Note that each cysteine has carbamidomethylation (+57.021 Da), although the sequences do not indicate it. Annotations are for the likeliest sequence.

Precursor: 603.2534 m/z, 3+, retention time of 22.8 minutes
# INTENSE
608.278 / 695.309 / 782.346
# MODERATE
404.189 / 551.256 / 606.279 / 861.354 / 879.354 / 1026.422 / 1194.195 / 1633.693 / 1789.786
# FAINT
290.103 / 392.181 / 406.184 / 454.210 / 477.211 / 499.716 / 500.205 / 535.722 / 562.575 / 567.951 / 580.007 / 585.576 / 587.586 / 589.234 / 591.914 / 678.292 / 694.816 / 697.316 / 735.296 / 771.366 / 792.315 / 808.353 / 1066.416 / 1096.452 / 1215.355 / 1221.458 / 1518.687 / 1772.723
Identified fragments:
* 404.189 = y_4
* 551.256 = y_5 +F
* 608.278 = y_6 +G
* 695.309 = y_7 +S
* 782.346 = y_8 +S
* 1518.687 = y_15
* 1633.693 = y_16 +D
* 290.103 = b_3 +SSD
* 735.296 = b_7
* 792.315 = b_8 +G
* 879.354 = b_9 +S
* 1026.422 = b_10 +F
* 678.292 = y_7-NH3
* 499.716 = y_10-H2O++
* 500.205 = y_10-NH3++
* 808.353 = y_16-H2O++
* 861.354 = b_9-H2O
Suggested sequence: SSDMKEGGSFSSGFGN[+0.9840]GR (90%)
PTMs: deamidation on N16 | Chemical formula: C73H110N22O30S | Monoisotopic mass: 1806.7479 Da | From protein: TonB-dependent Receptor Plug Domain (SAMN05444388_10978, A0A1M5S0F2) | Protein positions: 236-253 | Observed mass: 1806.738 Da | Residues whose order the peaks leave open: M4-G7, G15-R18

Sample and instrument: The sample was sourced from Flavobacterium johnsoniae. Proteolytic enzyme: trypsin. Instrument | timsTOF Pro.